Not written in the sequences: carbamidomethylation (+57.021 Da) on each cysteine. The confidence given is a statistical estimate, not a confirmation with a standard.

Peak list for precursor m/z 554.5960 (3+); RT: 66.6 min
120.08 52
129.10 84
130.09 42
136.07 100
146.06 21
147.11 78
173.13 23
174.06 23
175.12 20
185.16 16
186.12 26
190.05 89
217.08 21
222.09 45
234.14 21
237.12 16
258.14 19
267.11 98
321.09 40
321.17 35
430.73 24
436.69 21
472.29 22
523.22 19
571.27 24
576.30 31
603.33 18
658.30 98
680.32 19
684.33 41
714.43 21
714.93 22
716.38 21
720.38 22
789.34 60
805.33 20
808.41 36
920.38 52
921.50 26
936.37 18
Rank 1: MYTDTEIKQEFEK
Estimated probability: 0.99
Modified residues: none | Elemental formula: C73H112N16O26S | Backbone bonds with an ion: 6 of 12 | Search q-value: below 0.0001 | Observed mass: 1660.766 Da | Stretches of unproven order: M1-Y2, T3-D4, T5-E6, Q9-E12
Peak labels: 136.07 [imm. Y]; 267.11 [a2]; 129.10 [y1-H2O]; 147.11 [y1]; 120.08 [imm. F]; 130.09 [y1-NH3]; 684.33 [y11++]; 808.41 [y6]; 576.30 [y9++]; 921.50 [y7]; 680.32 [y5]; 258.14 [y2-H2O]

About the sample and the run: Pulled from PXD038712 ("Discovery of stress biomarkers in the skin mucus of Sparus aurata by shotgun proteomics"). The origin of the sample is Sparus aurata. Sample conditions: material: skin mucus; treatment: hypoxia. The digest was prepared with trypsin. Analysis was carried out on Q Exactive.